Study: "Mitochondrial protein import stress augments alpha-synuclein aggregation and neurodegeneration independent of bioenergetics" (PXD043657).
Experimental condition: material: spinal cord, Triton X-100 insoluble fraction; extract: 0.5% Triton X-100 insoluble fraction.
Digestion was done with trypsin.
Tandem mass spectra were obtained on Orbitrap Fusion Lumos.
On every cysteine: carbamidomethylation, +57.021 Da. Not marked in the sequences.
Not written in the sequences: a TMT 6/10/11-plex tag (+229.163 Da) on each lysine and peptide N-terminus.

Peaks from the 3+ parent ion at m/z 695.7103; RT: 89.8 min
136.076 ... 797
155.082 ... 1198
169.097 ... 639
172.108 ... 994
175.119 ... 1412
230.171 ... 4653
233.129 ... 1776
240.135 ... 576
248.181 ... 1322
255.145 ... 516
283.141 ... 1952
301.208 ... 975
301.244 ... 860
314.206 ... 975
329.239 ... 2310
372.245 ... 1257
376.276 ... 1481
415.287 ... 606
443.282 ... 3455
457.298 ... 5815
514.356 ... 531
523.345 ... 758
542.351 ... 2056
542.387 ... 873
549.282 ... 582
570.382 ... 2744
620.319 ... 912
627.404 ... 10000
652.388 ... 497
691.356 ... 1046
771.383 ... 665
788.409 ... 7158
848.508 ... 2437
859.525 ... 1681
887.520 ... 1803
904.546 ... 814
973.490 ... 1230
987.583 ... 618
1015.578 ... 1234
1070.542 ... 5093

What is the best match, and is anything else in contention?
VQLGPYQPGQPAACTLR (firm)

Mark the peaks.
m/z 175.12: y1
m/z 549.28: y4
m/z 620.32: y5
m/z 691.36: y6
m/z 788.41: y7
m/z 973.49: y9
m/z 1070.54: y10
m/z 329.24: b1
m/z 457.30: b2
m/z 570.38: b3
m/z 627.40: b4
m/z 887.52: b6
m/z 1015.58: b7
m/z 771.38: y7-NH3
m/z 301.24: a1
m/z 542.39: a3
m/z 859.53: a6
m/z 987.58: a7
m/z 155.08: int. GP
m/z 169.10: int. PA
m/z 240.14: int. PAA
m/z 283.14: int. QPG
m/z 136.08: immonium Y
m/z 230.17: intact tag
Another precursor seems to contribute: AAAVPVEFK (2+), giving b2 372.25, y1 376.28, b3 443.28, y2 523.35, b4 542.35, y3 652.39, y5 848.51